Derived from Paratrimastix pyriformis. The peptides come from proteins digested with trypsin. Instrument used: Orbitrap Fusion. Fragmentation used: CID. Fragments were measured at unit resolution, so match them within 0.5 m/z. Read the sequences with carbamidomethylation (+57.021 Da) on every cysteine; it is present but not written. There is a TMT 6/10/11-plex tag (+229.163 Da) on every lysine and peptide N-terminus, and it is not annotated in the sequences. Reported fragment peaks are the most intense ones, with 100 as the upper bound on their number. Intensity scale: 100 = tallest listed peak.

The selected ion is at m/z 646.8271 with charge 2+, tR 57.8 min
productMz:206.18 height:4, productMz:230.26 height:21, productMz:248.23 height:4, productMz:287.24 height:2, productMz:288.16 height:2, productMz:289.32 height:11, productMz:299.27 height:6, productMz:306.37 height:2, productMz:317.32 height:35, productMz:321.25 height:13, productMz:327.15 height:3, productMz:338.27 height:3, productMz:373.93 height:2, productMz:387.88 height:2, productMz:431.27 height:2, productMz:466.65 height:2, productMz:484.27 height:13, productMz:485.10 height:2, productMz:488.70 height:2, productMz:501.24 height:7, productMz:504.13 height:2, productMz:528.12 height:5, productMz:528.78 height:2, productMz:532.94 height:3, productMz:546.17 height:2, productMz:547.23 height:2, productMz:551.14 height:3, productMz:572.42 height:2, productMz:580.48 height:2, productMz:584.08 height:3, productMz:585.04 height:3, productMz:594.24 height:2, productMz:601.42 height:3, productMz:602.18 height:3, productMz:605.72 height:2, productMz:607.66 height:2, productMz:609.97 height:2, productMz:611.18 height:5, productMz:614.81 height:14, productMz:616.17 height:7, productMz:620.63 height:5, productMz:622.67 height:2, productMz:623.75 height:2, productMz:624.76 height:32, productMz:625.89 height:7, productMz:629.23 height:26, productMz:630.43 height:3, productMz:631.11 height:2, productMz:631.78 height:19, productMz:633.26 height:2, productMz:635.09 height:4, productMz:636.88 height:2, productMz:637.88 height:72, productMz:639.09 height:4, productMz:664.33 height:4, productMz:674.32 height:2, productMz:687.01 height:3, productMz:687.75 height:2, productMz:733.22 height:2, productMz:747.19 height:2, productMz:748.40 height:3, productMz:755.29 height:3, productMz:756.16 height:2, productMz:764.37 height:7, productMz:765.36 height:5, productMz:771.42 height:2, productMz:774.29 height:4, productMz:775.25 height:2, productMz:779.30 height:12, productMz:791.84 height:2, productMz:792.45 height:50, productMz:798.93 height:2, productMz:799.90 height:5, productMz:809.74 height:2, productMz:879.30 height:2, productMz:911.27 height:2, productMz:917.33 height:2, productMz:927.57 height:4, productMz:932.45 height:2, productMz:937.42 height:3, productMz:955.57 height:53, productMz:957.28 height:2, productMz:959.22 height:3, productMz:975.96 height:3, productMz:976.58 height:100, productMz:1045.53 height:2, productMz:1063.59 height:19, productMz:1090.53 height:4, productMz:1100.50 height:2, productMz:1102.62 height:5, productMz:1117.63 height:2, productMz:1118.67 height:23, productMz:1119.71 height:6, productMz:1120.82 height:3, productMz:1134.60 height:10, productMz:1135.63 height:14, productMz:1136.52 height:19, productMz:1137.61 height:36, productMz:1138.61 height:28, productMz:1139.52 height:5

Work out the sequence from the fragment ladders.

With a charge of 2+, the precursor at m/z 646.8271 amounts to 1291.640 Da as a neutral molecule.

Take water plus a proton (19.018) as the start and read the y series from the C-terminus:
y2 338.27: +319.25 = a gap (could be R + Y, in either order)
y3 501.24: +162.97 = Y
y4 664.33: +163.09 = Y
y ion 976.58: +312.25 = tentatively R + R
Remaining mass between the last y ion and MH+: 316.07 = S with the terminal +229.16

b ladder, read from the N-terminal end, beginning with a proton (1.007):
b1 317.32: +316.31 = S with the terminal +229.16
b ion 792.45: +475.13 = a stretch that the mass alone does not identify
b ion 955.57: +163.12 = Y
b ion 1118.67: +163.10 = Y
Subtracting water and the last b ion from MH+: 155.97 = R

Together the steps give S(312.25 Da)YYYR, with each open stretch written as its mass.

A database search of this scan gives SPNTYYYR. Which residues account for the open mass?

PNT weighs 312.143, for the gap of 312.25.
The peptide's calculated mass is 1291.640 Da.

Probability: 0.99
Peak assignments: 289.32 a1+, 317.32 b1+, 321.25 y2-NH3+, 338.27 y2+, 484.27 y3-NH3+, 485.10 y3-NH3+ isotope, 501.24 y3+, 601.42 a4+, 637.88 precursor-H2O++, 664.33 y4+, 748.40 y5-NH3+, 792.45 b5+, 927.57 a6+, 955.57 b6+, 976.58 y7+, 1118.67 b7+, 1119.71 b7+ isotope